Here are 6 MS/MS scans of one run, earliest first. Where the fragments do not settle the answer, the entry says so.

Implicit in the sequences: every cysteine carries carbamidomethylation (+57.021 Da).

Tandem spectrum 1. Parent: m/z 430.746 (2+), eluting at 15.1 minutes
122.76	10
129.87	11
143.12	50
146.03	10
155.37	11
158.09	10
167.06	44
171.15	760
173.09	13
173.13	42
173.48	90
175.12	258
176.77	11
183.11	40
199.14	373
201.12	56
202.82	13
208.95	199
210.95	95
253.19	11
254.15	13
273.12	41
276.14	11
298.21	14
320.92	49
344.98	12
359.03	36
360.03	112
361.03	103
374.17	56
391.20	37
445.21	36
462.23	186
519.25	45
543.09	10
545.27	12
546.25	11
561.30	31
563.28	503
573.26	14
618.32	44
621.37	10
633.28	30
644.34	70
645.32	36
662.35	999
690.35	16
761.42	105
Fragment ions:
- 175.12: y1
- 391.20: y3
- 462.23: y4
- 563.28: y5
- 662.35: y6
- 761.42: y7
- 199.14: b2
- 298.21: b3
- 158.09: y1-NH3
- 273.12: y2-NH3
- 374.17: y3-NH3
- 445.21: y4-NH3
- 545.27: y5-H2O
- 546.25: y5-NH3
- 644.34: y6-H2O
- 645.32: y6-NH3
- 171.15: a2
- 173.09: int TA
- 173.13: int VT-CO
- 183.11: int VT-H2O
- 201.12: int VT
ID: VVVTATDR
Confidence: near certain, 99%
Other contenders: n/a
Molecular formula: C36H65N11O13
Protein match: Hemolysin-type calcium-binding repeat protein (DVU_1012, Q72DB7)

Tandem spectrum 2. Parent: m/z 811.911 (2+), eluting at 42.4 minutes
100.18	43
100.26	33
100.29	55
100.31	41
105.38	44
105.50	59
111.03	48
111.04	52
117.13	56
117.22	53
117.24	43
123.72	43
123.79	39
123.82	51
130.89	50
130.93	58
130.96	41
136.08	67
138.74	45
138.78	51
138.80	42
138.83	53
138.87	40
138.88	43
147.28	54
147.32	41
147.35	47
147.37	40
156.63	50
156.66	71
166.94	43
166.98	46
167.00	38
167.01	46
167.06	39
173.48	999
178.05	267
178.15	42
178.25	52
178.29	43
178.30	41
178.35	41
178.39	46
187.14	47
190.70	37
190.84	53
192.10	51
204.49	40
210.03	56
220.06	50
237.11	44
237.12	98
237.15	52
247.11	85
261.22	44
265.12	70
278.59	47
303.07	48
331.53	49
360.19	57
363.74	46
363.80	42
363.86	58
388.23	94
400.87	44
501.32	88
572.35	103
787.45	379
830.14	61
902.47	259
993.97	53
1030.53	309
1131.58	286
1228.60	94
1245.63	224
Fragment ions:
- 388.23: y3
- 501.32: y4
- 572.35: y5
- 787.45: y7
- 902.47: y8
- 1030.53: y9
- 1131.58: y10
- 1245.63: y11
- 265.12: b2
- 1228.60: y11-NH3
- 247.11: b2-H2O
- 360.19: b3-H2O
- 237.12: a2
- 136.08: imm Y
ID: YTLNTQDSQALNVR
Confidence: near certain, 99%
Other contenders: n/a
Molecular formula: C68H111N21O25
Protein match: Metallo-beta-lactamase family protein (DVU_1530, Q72BV4)

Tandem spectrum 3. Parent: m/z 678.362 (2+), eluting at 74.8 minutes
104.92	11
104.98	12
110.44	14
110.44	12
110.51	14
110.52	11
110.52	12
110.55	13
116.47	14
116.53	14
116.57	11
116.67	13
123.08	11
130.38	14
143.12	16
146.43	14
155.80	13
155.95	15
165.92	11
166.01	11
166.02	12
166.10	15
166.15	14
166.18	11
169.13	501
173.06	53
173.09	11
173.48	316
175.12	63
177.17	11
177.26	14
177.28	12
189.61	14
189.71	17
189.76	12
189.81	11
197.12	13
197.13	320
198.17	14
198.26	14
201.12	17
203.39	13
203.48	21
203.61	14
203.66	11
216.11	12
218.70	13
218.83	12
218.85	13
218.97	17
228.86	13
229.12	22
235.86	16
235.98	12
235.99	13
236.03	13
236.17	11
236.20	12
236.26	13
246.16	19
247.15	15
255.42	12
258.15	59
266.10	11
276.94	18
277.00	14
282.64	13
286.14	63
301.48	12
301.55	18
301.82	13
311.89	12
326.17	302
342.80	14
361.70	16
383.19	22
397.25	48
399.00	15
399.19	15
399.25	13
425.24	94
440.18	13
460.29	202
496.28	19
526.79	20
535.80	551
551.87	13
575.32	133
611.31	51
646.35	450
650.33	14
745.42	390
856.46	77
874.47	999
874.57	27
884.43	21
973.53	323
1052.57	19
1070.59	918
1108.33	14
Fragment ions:
- 175.12: y1
- 246.16: y2
- 460.29: y4
- 575.32: y5
- 646.35: y6
- 745.42: y7
- 874.47: y8
- 973.53: y9
- 1070.59: y10
- 535.80: y10++
- 173.06: b2
- 286.14: b3
- 383.19: b4
- 611.31: b6
- 856.46: y8-H2O
- 1052.57: y10-H2O
- 526.79: y10-H2O++
- 258.15: a3
- 169.13: int PV-CO
- 197.13: int PV
- 201.12: int VE-CO
- 229.12: int VE
- 326.17: int PVE
- 425.24: int PVEV
- 496.28: int PVEVA
ID: DGLPVEVADTLAR
Confidence: near certain, 99%
Other contenders: n/a
Molecular formula: C58H98N16O21
Protein match: Tryptophan synthase alpha chain (trpA, Q72EU7)

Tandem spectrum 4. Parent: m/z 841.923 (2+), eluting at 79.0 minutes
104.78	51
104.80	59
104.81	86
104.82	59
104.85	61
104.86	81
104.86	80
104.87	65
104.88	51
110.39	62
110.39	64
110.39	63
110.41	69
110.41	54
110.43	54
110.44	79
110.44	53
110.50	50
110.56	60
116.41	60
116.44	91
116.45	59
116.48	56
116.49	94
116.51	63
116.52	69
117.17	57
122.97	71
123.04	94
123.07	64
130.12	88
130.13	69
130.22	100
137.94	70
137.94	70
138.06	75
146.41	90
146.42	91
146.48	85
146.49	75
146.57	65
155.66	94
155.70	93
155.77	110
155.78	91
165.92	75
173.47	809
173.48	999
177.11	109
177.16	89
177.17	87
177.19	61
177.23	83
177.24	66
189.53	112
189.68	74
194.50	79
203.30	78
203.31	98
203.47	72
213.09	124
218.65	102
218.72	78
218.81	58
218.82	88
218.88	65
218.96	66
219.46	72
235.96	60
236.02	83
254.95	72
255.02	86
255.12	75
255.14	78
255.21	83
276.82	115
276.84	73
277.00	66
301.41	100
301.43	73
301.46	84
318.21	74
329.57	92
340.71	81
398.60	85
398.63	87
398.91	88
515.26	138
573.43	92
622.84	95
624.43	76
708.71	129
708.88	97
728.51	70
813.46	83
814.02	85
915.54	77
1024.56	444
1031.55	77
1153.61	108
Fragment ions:
- 515.26: y5
- 1024.56: y9
- 1153.61: y10
ID: EAETVEPLWLPGEGR
Confidence: toss-up, 60%
Other contenders: n/a

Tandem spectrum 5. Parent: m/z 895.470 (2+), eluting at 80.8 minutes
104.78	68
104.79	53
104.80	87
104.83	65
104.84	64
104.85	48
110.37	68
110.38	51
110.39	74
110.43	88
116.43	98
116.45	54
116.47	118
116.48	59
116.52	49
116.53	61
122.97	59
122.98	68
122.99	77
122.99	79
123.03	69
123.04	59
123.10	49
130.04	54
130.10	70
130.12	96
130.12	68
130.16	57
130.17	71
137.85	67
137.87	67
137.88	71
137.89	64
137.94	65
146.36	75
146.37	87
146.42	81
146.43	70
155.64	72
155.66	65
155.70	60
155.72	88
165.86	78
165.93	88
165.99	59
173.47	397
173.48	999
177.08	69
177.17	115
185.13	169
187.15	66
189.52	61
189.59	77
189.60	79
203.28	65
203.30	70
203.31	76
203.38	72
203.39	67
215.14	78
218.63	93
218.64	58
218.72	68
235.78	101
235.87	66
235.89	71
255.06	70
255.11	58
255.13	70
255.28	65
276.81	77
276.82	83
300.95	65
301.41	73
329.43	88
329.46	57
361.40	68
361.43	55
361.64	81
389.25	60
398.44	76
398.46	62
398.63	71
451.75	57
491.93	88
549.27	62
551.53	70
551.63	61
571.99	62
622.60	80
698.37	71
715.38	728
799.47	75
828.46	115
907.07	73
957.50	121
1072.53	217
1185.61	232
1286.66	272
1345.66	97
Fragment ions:
- 389.25: y3
- 715.38: y6
- 828.46: y7
- 957.50: y8
- 1072.53: y9
- 1185.61: y10
- 185.13: b2
- 1286.66: b12
ID: LAVGYTLDEIPNDITR
Confidence: near certain, 99%
Other contenders: n/a
Molecular formula: C79H128N20O27
Protein match: Carbamoyl phosphate synthase large chain (carB, Q72FQ1)

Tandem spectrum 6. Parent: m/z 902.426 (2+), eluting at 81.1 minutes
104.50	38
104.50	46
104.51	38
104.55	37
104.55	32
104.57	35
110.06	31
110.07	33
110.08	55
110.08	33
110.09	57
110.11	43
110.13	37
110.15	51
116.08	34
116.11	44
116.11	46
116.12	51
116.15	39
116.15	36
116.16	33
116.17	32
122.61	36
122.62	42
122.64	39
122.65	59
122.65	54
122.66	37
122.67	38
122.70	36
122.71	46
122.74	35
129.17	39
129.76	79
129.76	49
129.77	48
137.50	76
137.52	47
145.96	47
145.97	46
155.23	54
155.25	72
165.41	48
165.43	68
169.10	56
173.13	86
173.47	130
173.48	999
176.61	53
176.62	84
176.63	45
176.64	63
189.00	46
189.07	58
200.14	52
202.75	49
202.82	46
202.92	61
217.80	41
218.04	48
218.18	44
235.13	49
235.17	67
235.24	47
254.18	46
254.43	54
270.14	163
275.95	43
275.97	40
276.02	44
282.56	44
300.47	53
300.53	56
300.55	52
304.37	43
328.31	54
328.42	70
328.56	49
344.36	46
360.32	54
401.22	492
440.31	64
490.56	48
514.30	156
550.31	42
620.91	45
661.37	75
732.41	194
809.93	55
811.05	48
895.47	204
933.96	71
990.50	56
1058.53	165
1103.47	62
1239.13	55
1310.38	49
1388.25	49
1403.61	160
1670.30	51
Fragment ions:
- 401.22: y3
- 514.30: y4
- 661.37: y5
- 732.41: y6
- 895.47: y7
- 1058.53: y8
- 270.14: b3-H2O
- 173.13: a2
ID: LSSLDDDYYAFIPER
Confidence: very likely, 90%
Other contenders: n/a
Molecular formula: C82H118N18O28
Protein match: Ribonuclease R (rnr, Q728Y5)

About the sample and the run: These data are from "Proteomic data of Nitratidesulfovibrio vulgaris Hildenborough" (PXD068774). The analysed material came from Nitratidesulfovibrio vulgaris str. Hildenborough. Cell pellets freeze-thaw lysed, deoxycholate, DTT/IAA, in-solution trypsin digestion, BSA spike, C18 ziptip desalting; nanoLC C18 120-min gradient, Orbitrap Fusion positive mode, CID MS2 in ion trap, label-free. Protein cleavage by trypsin. Acquisition: HCD on Orbitrap Fusion.